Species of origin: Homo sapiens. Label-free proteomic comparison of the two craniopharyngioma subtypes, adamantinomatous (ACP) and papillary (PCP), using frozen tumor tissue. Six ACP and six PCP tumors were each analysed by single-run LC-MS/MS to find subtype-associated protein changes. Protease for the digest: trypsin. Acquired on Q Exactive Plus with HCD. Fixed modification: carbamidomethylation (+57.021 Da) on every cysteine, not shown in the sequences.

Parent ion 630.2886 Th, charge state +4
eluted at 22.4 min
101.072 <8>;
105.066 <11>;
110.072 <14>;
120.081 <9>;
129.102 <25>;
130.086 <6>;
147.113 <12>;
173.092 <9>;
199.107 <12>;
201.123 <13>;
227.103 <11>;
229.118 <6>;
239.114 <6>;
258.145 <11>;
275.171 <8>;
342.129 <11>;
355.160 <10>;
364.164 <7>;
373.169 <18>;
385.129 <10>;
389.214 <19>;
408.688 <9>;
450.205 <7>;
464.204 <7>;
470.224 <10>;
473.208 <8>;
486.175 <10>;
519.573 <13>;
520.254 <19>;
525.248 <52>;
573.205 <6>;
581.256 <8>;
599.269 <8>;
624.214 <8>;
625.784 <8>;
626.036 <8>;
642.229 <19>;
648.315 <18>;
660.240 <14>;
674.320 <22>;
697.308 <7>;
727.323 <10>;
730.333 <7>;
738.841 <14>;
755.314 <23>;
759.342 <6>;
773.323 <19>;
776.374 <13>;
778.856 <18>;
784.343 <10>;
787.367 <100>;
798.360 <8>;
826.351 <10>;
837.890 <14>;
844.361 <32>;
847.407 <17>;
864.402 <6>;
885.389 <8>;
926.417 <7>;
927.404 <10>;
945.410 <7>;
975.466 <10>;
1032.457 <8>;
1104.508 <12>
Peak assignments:
y1: 147.113
y2: 275.171
y3: 389.214
y4: 520.254
y5: 648.315
y6: 776.374
y7: 847.407
y8: 975.466
y9: 1104.508
y11²⁺: 674.320
y12²⁺: 738.841
y13²⁺: 787.367
y13³⁺: 525.248
y14²⁺: 837.890
b3: 385.129
b4: 486.175
b5: 573.205
b6: 660.240
b7: 773.323
b8: 844.361
b9: 945.410
b9²⁺: 473.208
y1-H2O: 129.102
y1-NH3: 130.086
y2-NH3: 258.145
y6-NH3: 759.342
y12-NH3²⁺: 730.333
y13-NH3²⁺: 778.856
y15-H2O²⁺: 864.402
b6-H2O: 642.229
b7-H2O: 755.314
b8-H2O: 826.351
b9-H2O: 927.404
b9-H2O²⁺: 464.204
precursor-H2O⁴⁺: 625.784
precursor-NH3⁴⁺: 626.036
internal AT: 173.092
internal TP: 199.107
internal SL: 201.123
internal PE: 227.103
internal HT: 239.114
internal PED: 342.129
internal EDK-H2O: 355.160
internal EDK: 373.169
internal PEDK: 470.224
internal PEDKE: 599.269
internal PEDKEQ: 727.323
immonium Q: 101.072
immonium H: 110.072
Peptide call: SCHTSSLATPEDKEQAQQMNQK
Match confidence: 0.99
Modified residues: only the fixed ones
Formula: C100H164N32O40S2
Theoretical neutral mass: 2517.1224 Da
Precursor error: +1.1 ppm
Intensity explained: 85%
Cleavages seen: 18 of 21
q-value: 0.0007
Protein's organism: Homo sapiens